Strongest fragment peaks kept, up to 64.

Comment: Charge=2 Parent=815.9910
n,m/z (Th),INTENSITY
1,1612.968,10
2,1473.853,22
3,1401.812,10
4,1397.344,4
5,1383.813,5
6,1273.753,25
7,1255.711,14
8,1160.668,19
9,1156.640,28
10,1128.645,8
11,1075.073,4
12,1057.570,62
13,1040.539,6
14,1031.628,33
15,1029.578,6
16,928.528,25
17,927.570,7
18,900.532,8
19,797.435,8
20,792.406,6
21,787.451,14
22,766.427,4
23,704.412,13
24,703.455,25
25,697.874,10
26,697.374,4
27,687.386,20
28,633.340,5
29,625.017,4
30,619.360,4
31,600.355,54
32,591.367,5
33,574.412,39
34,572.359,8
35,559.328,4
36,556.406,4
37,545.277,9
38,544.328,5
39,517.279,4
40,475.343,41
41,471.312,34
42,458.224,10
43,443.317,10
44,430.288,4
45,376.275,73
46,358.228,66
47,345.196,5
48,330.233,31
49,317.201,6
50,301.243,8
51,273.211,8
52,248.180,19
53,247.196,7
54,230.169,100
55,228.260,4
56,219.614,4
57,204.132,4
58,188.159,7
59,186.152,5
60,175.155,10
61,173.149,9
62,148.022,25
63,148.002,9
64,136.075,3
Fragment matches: y1 376.275; y2 475.343; y3 574.412; y4 703.455; y7 1031.628; y8 1160.668; y9 1273.753; b1 358.228; b2 471.312; b3 600.355; b4 687.386; b6 928.528; b7 1057.570; b8 1156.640; b9 1255.711; y6-NH3 927.570; b5-H2O 797.435; b7-NH3 1040.539; a1 330.233; a2 443.317; a3 572.359; a6 900.532; a7 1029.578; a8 1128.645; int(LESQ) 458.224; tag ion 230.169
Peptide: [TMT6plex]-QLESQLEVVK[TMT6plex]
Chance of being right: 0.99
Precursor error: -2.0 ppm | Protein match: Nesprin-1 (Syne1, Q6ZWR6) | Protein positions: 4787-4796 | Taxon: Mus musculus | Order taken from the database: Q5-L6

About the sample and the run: The specimen is from Mus musculus. Sample conditions: strain: C57BL/6J; genotype: wild type. Peptides were produced with trypsin as the protease. Note that the instrument was Orbitrap Fusion Lumos.